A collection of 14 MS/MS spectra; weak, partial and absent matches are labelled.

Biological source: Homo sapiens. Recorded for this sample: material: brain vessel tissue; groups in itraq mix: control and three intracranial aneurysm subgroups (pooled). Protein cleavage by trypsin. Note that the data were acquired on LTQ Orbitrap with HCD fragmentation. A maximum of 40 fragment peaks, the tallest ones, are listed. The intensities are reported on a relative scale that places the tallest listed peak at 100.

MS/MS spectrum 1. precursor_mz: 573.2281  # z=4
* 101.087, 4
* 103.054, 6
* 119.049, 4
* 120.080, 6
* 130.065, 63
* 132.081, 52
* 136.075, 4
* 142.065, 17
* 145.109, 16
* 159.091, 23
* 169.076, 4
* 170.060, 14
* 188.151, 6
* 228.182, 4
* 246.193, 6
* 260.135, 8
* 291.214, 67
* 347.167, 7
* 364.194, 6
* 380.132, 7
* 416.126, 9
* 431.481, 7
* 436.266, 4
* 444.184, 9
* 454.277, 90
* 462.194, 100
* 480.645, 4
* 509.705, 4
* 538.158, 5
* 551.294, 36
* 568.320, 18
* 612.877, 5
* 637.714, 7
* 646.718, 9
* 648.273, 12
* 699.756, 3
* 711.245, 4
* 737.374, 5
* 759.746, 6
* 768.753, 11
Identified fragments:
462.19 → b3
454.28 → y2
291.21 → y1
551.29 → y3-NH3
159.09 → immonium W
568.32 → y3
145.11 → cleaved tag
648.27 → b4
444.18 → b3-H2O
260.14 → b1
347.17 → b2
120.08 → immonium F
737.37 → y4-NH3
136.08 → immonium Y
436.27 → y2-H2O
699.76 → y9++
Leading candidate: [iTRAQ4plex]-DSDWPFC[Carbamidomethyl]SDEDWNYK[iTRAQ4plex] with a calcium ion in place of two protons (+37.947 Da); the site is not settled
Match confidence: 90%
Source protein: Fibrinogen alpha chain (FGA, P02671)
Measured neutral mass: 2288.883 Da

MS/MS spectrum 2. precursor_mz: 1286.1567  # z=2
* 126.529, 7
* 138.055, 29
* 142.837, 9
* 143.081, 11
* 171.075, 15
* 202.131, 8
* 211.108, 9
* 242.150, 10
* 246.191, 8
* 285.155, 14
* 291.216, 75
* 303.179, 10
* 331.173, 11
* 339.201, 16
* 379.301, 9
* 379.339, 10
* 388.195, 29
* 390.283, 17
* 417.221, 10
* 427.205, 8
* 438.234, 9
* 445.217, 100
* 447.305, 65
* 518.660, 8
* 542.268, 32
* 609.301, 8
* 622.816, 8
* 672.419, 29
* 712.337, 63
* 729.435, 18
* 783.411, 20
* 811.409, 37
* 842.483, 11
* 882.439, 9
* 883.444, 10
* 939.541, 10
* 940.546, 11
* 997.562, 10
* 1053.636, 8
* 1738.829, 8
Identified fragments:
445.22 → b4
291.22 → y1
447.31 → y3
712.34 → b7
811.41 → b8
542.27 → b5
388.20 → b3
672.42 → y5
783.41 → a8
729.44 → y6
390.28 → y2
171.08 → internal-P[Oxidation]G
285.16 → internal-QGV
331.17 → b2
940.55 → y8 iso1
143.08 → internal-P[Oxidation]G-CO
842.48 → y7
939.54 → y8
417.22 → a4
303.18 → a2
883.44 → b9 iso1
211.11 → internal-PP[Oxidation]
882.44 → b9
438.23 → internal-PP[Oxidation]GVA
202.13 → b1
427.21 → b4-H2O
Leading candidate: [iTRAQ4plex]-GEGGPP[Oxidation]GVAGPP[Oxidation]GGSGPAGPP[Oxidation]GPQGVK[iTRAQ4plex]
Match confidence: 65%
Measured neutral mass: 2570.299 Da

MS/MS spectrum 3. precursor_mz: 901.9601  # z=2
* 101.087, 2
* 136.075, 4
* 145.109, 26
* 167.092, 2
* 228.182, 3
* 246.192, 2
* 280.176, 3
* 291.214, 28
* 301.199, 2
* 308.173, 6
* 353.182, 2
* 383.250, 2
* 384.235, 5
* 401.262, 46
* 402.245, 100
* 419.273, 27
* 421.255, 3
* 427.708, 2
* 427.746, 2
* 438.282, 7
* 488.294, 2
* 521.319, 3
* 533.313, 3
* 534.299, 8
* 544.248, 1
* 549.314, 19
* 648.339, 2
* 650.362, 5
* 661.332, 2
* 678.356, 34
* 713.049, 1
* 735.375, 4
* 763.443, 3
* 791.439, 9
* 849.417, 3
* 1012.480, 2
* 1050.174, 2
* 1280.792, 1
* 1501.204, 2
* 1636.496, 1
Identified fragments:
402.25 → y2-NH3
401.26 → y2-H2O
678.36 → b4
291.21 → y1
419.27 → y2
145.11 → cleaved tag
549.31 → b3
791.44 → b5
534.30 → y3
308.17 → b1
650.36 → a4
136.08 → immonium Y
735.38 → y5
521.32 → a3
280.18 → a1
421.26 → b2
763.44 → a5
849.42 → y6
661.33 → b4-NH3
1012.48 → y7
648.34 → y4
Leading candidate: [iTRAQ4plex]-YLQEIYNSNN[Deamidated]QK[iTRAQ4plex]
Match confidence: 98%
Monoisotopic mass: 1801.9090 Da
Share of listed intensity explained: 89%
Source protein: Fibrinogen gamma chain (FGG, P02679)
Measured neutral mass: 1801.906 Da
Residues whose order the peaks leave open: none

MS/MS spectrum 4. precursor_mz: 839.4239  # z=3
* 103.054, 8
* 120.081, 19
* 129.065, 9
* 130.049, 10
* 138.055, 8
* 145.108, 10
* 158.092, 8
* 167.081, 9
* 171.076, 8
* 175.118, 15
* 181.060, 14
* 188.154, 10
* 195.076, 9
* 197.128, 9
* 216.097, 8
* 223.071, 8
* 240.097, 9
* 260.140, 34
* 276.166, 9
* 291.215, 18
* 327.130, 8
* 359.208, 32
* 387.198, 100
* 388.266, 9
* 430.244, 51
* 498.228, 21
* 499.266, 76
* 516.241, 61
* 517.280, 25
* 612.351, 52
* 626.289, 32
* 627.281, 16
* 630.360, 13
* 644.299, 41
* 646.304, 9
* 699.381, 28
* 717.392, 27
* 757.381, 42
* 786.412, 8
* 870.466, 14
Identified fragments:
387.20 → y3
499.27 → b4-H2O
516.24 → y4
612.35 → b5-H2O
430.24 → b3
757.38 → y6
644.30 → y5
260.14 → b1
626.29 → y5-H2O
359.21 → b2
699.38 → b6-H2O
717.39 → b6
517.28 → b4
498.23 → y4-H2O
627.28 → y5-NH3
175.12 → y1
870.47 → y7
630.36 → b5
145.11 → cleaved tag
276.17 → y2
158.09 → y1-NH3
786.41 → b7-H2O
216.10 → internal-SQ
Leading candidate: [iTRAQ4plex]-DVASLSSQLQDTQELLQEE[Dehydrated]TR
Match confidence: 65%
Not ruled out: [iTRAQ4plex]-DVASLSSQLQDTQELLQE[Dehydrated]ETR - 25%
Source protein: Myosin-11 (MYH11, P35749)
Measured neutral mass: 2515.250 Da

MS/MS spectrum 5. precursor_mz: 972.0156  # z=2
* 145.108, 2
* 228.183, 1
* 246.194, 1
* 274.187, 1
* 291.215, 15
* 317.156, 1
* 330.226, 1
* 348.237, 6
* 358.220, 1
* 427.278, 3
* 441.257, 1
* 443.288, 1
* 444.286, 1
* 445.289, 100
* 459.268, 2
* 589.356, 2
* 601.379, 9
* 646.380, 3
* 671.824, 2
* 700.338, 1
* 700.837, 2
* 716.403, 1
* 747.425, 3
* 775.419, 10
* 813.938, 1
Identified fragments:
445.29 → y3
291.22 → y1
775.42 → b5
601.38 → y5
348.24 → y2
427.28 → y3-H2O
747.43 → a5
646.38 → b4
145.11 → cleaved tag
589.36 → b3
671.82 → b12++
459.27 → internal-K[iTRAQ4plex]GE
700.84 → b13++ iso1
317.16 → b2
700.34 → b13++
716.40 → y6
274.19 → y1-NH3
813.94 → y15++
330.23 → y2-H2O
441.26 → internal-K[iTRAQ4plex]GE-H2O
Leading candidate: [iTRAQ4plex]-GDK[iTRAQ4plex]GEPGGP[Oxidation]GADGVPGK[iTRAQ4plex]
Match confidence: 35%
Not ruled out: [iTRAQ4plex]-GDK[iTRAQ4plex]GEP[Oxidation]GGPGADGVPGK[iTRAQ4plex] - 35%
Measured neutral mass: 1942.017 Da

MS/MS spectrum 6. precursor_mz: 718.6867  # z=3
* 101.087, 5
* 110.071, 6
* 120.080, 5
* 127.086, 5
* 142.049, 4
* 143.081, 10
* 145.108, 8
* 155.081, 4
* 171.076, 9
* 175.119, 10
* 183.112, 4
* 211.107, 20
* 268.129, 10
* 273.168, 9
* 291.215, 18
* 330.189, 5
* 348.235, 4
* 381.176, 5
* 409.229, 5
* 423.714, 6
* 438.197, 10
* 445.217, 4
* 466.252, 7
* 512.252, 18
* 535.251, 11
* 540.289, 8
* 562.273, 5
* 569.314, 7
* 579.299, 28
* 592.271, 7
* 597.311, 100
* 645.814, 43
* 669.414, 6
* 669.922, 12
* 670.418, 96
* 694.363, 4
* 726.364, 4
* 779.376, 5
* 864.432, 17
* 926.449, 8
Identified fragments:
597.31 → b5
645.81 → y12++
579.30 → y5
211.11 → internal-PP[Oxidation]
512.25 → y9++
864.43 → b8
535.25 → internal-PP[Oxidation]GPP[Oxidation]G
175.12 → y1
143.08 → internal-P[Oxidation]G-CO
268.13 → internal-GPP[Oxidation]
438.20 → internal-P[Oxidation]GPP[Oxidation]G
171.08 → internal-P[Oxidation]G
273.17 → b1
145.11 → cleaved tag
926.45 → y8
540.29 → b4
569.31 → a5
466.25 → y4
110.07 → immonium H
381.18 → internal-P[Oxidation]GPP[Oxidation]
779.38 → y15++
330.19 → b2
409.23 → y3
127.09 → internal-GP-CO
120.08 → immonium F
562.27 → y5-NH3
183.11 → internal-PP[Oxidation]-CO
155.08 → internal-GP
726.36 → y6
694.36 → b6
Leading candidate: [iTRAQ4plex]-QGPP[Oxidation]GPP[Oxidation]GPP[Oxidation]GPP[Oxidation]SFP[Oxidation]GPHR
Match confidence: 70%
Measured neutral mass: 2153.038 Da

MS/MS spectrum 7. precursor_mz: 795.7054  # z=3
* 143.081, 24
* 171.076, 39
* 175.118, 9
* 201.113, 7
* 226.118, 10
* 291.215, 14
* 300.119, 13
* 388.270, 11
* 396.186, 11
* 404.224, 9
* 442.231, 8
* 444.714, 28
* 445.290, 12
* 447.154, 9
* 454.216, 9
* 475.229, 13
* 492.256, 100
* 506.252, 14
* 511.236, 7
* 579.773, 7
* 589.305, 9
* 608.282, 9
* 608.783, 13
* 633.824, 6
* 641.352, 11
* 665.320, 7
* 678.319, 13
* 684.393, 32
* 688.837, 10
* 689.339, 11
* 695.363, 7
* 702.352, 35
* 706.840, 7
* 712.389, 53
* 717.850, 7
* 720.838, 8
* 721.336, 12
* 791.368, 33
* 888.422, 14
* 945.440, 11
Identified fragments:
492.26 → y4
712.39 → b6
171.08 → internal-GP[Oxidation]
791.37 → y7
684.39 → a6
444.71 → y8++
143.08 → internal-GP[Oxidation]-CO
888.42 → y8
506.25 → b9++
475.23 → y4-NH3
300.12 → internal-P[Oxidation]GE
678.32 → y6
721.34 → b13++ iso1
641.35 → b5
945.44 → y9
396.19 → y7++
226.12 → internal-PQ
175.12 → y1
608.28 → b11++
447.15 → internal-P[Oxidation]GEM[Oxidation]
720.84 → b13++
695.36 → b6-NH3
579.77 → b10++
Leading candidate: [iTRAQ4plex]-RGP[Oxidation]P[Oxidation]GAP[Oxidation]GEM[Oxidation]GPQGPP[Oxidation]GEP[Oxidation]GFR
Match confidence: 70%
Measured neutral mass: 2384.094 Da

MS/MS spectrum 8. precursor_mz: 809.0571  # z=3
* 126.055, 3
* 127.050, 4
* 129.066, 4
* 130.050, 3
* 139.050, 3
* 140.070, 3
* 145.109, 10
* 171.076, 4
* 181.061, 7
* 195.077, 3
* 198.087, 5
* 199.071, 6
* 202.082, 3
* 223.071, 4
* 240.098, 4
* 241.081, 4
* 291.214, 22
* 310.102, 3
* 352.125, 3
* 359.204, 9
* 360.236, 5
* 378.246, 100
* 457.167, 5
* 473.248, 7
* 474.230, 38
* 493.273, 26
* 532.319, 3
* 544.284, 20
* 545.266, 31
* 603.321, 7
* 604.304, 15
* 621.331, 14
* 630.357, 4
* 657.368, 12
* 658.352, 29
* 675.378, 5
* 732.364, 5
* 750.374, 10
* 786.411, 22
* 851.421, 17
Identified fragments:
378.25 → y2
474.23 → b3
545.27 → b4
658.35 → b5
493.27 → y3
291.21 → y1
786.41 → b6
851.42 → y6
604.30 → y4-NH3
621.33 → y4
750.37 → y5
145.11 → cleaved tag
359.20 → b2
603.32 → y4-H2O
732.36 → y5-H2O
360.24 → y2-H2O
630.36 → a5
202.08 → internal-NS
Leading candidate: [iTRAQ4plex]-VDN[Deamidated]ALQSGNSQESVTEQDSK[iTRAQ4plex]
Match confidence: 90%
Not ruled out: [iTRAQ4plex]-VDNALQ[Deamidated]SGNSQESVTEQDSK[iTRAQ4plex] - 5%
Monoisotopic mass: 2424.1496 Da
Share of listed intensity explained: 76%
Measured neutral mass: 2424.149 Da
Residues whose order the peaks leave open: V1-D2, S7-V14

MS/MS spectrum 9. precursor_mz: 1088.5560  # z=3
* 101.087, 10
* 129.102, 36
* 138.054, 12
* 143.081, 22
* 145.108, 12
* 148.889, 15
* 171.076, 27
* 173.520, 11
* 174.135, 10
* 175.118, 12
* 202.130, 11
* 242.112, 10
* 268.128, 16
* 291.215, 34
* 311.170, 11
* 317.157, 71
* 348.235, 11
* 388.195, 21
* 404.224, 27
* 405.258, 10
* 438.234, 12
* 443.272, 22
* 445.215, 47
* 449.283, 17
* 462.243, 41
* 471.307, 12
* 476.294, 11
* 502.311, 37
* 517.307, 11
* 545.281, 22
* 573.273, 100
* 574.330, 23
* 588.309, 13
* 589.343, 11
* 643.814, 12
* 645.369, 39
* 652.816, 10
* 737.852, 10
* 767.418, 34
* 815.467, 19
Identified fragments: -
Leading candidate: no confident match
Measured neutral mass: 3262.646 Da

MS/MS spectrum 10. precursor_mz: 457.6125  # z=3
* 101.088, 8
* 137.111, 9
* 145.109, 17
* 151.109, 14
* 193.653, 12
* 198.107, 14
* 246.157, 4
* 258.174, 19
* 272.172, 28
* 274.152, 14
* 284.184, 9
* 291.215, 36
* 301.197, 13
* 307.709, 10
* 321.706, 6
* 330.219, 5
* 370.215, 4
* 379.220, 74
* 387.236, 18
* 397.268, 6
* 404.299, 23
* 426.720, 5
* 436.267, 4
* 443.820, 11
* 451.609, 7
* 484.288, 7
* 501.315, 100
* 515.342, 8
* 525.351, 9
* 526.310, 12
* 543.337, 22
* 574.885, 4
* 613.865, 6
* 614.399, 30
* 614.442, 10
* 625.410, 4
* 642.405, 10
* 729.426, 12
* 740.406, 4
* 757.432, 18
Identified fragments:
501.32 → y3
379.22 → b5++
291.22 → y1
614.40 → y4
272.17 → b3++
404.30 → y2
543.34 → b3
757.43 → b5
145.11 → cleaved tag
151.11 → b1++
729.43 → y5
526.31 → b3-NH3
642.41 → b4
515.34 → a3
484.29 → y3-NH3
451.61 → precursor-H2O+++
321.71 → b4++
397.27 → b2-NH3
740.41 → b5-NH3
370.22 → b5-H2O++
Leading candidate: [iTRAQ4plex]-RLEVDID[Dehydrated]IK[iTRAQ4plex]
Match confidence: 90%
Monoisotopic mass: 1369.8173 Da
Share of listed intensity explained: 70%
Source protein: Fibrinogen alpha chain (FGA, P02671)
Measured neutral mass: 1369.816 Da
Residues whose order the peaks leave open: L2-E3

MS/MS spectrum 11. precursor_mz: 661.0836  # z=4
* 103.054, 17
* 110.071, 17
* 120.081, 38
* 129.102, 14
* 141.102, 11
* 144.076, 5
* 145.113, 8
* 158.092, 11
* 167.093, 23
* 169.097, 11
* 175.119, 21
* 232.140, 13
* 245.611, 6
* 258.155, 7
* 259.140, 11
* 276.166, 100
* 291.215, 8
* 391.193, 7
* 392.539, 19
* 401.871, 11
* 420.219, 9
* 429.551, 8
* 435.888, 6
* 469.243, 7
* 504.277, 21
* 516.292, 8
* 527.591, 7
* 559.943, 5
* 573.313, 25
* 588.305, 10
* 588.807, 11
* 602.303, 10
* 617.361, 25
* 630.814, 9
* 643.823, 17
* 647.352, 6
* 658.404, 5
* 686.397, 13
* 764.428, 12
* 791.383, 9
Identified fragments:
276.17 → y2
120.08 → immonium F
617.36 → y5
573.31 → b5
175.12 → y1
504.28 → y4
110.07 → immonium H
643.82 → b11-H2O++
686.40 → b6
764.43 → y6
401.87 → b10+++
158.09 → y1-NH3
141.10 → internal-PA-CO
259.14 → y2-NH3
169.10 → internal-PA
602.30 → b10++
516.29 → b4
391.19 → y3
258.16 → y2-H2O
527.59 → b13+++
658.40 → a6
559.94 → b14+++
Leading candidate: [iTRAQ4plex]-VSGQGLH[Carbamidomethyl]EGHTFEPAEFIIDTR
Match confidence: 30%
Not ruled out: [iTRAQ4plex]-VSGQGLHEGH[Carbamidomethyl]TFEPAEFIIDTR - 30%; [iTRAQ4plex]-VSGQGLHE[Carbamidomethyl]GHTFEPAEFIIDTR - 10%
Measured neutral mass: 2640.305 Da

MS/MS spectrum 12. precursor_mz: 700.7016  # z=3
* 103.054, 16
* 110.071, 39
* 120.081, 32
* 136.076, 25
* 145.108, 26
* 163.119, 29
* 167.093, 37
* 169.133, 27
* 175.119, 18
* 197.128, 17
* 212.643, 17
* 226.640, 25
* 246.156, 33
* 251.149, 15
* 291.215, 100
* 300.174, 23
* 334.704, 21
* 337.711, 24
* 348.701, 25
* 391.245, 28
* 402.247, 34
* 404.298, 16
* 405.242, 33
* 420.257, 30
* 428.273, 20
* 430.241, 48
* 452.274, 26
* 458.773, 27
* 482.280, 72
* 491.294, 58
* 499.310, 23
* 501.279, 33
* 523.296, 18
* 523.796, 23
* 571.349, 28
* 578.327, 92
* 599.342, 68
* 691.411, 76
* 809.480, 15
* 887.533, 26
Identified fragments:
110.07 → immonium H
246.16 → y2
458.77 → b5++
145.11 → cleaved tag
337.71 → b3++
523.80 → b6++ iso1
523.30 → b6++
175.12 → y1
Leading candidate: [iTRAQ4plex]-K[iTRAQ4plex]QELEEILH[Carbamidomethyl]EMEAR
Match confidence: 20%
Not ruled out: [iTRAQ4plex]-K[iTRAQ4plex]QELEEILHE[Carbamidomethyl]MEAR - 5%; [iTRAQ4plex]-K[iTRAQ4plex]QELEEILHEME[Carbamidomethyl]AR - 5%
Measured neutral mass: 2099.083 Da

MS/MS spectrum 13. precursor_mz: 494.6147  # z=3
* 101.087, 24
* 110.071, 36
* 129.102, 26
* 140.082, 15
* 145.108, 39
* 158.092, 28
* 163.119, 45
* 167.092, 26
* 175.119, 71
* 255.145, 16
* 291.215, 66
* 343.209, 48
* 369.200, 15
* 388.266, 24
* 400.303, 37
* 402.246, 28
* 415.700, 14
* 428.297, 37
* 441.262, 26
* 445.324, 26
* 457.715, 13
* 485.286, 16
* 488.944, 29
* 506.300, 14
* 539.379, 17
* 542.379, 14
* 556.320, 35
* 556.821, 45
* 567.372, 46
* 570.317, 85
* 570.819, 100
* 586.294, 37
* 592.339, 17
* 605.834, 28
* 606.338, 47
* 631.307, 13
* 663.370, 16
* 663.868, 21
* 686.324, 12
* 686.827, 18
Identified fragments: -
Leading candidate: not identified
Measured neutral mass: 1480.822 Da

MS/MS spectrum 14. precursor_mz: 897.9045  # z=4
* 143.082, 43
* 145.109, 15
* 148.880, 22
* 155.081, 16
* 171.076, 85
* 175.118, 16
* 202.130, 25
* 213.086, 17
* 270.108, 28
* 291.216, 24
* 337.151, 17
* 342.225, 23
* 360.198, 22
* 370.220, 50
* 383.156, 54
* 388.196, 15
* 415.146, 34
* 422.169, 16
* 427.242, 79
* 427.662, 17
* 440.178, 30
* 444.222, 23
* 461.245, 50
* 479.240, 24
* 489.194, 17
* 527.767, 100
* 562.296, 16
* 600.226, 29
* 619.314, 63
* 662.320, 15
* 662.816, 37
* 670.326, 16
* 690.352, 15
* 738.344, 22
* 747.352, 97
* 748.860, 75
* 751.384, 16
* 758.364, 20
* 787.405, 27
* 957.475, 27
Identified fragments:
527.77 → y11++
747.35 → y16++
171.08 → internal-GP[Oxidation]
427.24 → b4
748.86 → b14++
619.31 → y6
383.16 → internal-P[Oxidation]GPD
461.25 → y4
370.22 → b3
143.08 → internal-GP[Oxidation]-CO
415.15 → internal-DP[Oxidation]GE
440.18 → internal-P[Oxidation]GPDG
600.23 → internal-P[Oxidation]GEDGQ
270.11 → internal-GPD
787.41 → y8
957.48 → y10
202.13 → b1
479.24 → y10++
444.22 → y4-NH3
342.23 → a3
360.20 → y3
738.34 → y16-H2O++
213.09 → internal-PD
155.08 → internal-GP
562.30 → y5
175.12 → y1
145.11 → cleaved tag
690.35 → y7
662.32 → y14++
Leading candidate: [iTRAQ4plex]-GPAGP[Oxidation]P[Oxidation]GGP[Oxidation]GDK[iTRAQ4plex]GDP[Oxidation]GEDGQP[Oxidation]GPDGPP[Oxidation]GPAGTTGQR
Match confidence: 35%
Measured neutral mass: 3587.589 Da